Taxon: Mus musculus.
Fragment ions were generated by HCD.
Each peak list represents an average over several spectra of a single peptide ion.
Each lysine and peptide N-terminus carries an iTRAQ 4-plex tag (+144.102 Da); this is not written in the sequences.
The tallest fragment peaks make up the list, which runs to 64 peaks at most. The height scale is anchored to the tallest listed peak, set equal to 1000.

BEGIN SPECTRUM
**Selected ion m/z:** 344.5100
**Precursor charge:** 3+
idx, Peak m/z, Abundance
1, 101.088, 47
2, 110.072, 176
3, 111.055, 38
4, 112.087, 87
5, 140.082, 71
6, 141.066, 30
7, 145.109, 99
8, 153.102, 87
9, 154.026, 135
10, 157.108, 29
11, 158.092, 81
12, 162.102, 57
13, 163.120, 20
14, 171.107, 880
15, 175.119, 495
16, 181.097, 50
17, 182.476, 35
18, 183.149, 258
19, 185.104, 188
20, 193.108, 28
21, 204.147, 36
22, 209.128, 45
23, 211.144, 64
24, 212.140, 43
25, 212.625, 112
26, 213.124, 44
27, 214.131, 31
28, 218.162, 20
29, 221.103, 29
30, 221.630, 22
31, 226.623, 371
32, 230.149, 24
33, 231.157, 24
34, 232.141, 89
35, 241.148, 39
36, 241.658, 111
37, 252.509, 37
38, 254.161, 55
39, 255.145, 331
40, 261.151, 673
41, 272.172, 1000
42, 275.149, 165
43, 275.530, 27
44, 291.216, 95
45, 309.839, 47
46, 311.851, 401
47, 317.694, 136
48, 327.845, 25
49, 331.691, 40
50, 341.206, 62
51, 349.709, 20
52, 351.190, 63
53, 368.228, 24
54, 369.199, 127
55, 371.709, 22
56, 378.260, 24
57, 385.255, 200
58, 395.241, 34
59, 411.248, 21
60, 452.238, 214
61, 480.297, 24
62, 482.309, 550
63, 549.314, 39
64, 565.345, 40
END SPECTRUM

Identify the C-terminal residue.
Arginine [R].

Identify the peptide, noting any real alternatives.
SHT[Phospho]PIPR (secure, 99%)

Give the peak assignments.
m/z 272.172: y2
m/z 482.309: y4
m/z 175.119: y1
m/z 311.851: precursor-H3PO4^3+
m/z 226.623: b3-H3PO4^2+
m/z 255.145: y2-NH3
m/z 183.149: int. PI-CO
m/z 452.238: b3-H3PO4
m/z 385.255: y3
m/z 185.104: b2^2+
m/z 110.072: imm(H)
m/z 275.149: b4-H3PO4^2+
m/z 369.199: b2
m/z 241.658: y4^2+
m/z 145.109: tag ion
m/z 232.141: b1
m/z 112.087: imm(R-NH3)
m/z 158.092: y1-NH3
m/z 211.144: int. PI
m/z 351.190: b2-H2O
m/z 341.206: a2
m/z 254.161: y2-H2O
m/z 331.691: b5-H3PO4^2+
m/z 565.345: y5-H3PO4
m/z 204.147: a1
m/z 157.108: y1-H2O
m/z 368.228: y3-NH3

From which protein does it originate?
Myozenin-3 (Myoz3, Q8R4E4), residues 177 to 183.

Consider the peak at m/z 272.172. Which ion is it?
m/z 272.172 is y2: the last 2 residues (PR), charge 1+.